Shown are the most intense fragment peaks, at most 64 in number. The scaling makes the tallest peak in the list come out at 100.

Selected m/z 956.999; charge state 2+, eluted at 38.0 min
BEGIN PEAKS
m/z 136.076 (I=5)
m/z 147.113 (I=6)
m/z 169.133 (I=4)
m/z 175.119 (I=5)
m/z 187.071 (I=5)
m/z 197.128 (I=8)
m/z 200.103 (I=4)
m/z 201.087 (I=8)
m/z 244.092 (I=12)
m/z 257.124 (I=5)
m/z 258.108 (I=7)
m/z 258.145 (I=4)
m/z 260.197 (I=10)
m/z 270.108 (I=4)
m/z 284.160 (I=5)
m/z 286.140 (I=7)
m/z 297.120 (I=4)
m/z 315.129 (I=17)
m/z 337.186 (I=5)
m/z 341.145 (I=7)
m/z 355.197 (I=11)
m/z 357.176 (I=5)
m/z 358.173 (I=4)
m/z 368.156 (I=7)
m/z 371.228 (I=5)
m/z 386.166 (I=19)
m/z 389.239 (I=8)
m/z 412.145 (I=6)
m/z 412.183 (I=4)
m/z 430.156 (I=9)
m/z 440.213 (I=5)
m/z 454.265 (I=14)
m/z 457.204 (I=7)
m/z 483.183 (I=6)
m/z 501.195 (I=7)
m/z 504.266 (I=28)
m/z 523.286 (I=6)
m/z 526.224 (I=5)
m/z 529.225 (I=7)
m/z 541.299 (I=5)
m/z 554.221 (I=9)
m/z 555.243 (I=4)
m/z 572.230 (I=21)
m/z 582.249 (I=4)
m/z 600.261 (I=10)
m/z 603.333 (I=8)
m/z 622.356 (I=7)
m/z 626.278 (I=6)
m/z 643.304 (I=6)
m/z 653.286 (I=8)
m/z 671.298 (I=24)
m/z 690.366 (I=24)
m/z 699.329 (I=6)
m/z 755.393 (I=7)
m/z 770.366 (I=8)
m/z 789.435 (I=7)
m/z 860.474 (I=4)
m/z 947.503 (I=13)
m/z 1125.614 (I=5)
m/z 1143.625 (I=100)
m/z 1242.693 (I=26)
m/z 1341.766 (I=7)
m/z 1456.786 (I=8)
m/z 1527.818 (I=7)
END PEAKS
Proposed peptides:
- AAGGEADVVPVSAVSVDELK (99%)
Calculated mass: 1911.9789 Da
Bonds covered: 16 of 19
Interpreted peaks: [(147.113, "y1"), (169.133, "int VP-CO"), (187.071, "int GE"), (197.128, "int VP"), (200.103, "b3"), (201.087, "int EA"), (244.092, "int GGE"), (257.124, "b4"), (258.108, "int GEA"), (258.145, "int VSA"), (260.197, "y2"), (284.160, "int PVS"), (286.140, "int ADV"), (315.129, "int AGGE"), (355.197, "int PVSA"), (358.173, "a5"), (368.156, "b5-H2O"), (371.228, "y3-H2O"), (386.166, "b5"), (389.239, "y3"), (454.265, "int PVSAV"), (457.204, "b6"), (504.266, "y4"), (541.299, "int PVSAVS"), (554.221, "b7-H2O"), (572.230, "b7"), (603.333, "y5"), (643.304, "a8"), (653.286, "b8-H2O"), (671.298, "b8"), (690.366, "y6"), (770.366, "b9"), (789.435, "y7"), (860.474, "y8"), (947.503, "y9"), (1125.614, "y11-H2O"), (1143.625, "y11"), (1242.693, "y12"), (1341.766, "y13"), (1456.786, "y14"), (1527.818, "y15")]

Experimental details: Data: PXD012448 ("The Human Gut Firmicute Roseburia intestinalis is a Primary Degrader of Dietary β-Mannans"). Sampled organism(s): Roseburia intestinalis L1-82. Experimental condition: strain: L1-82; genome: PRJNA30005; medium: YCFA with 0.5% glucose; time: mid-exponential phase. The protein sample was treated with trypsin for digestion. The measurements used Q Exactive as the mass spectrometer and HCD for fragmentation.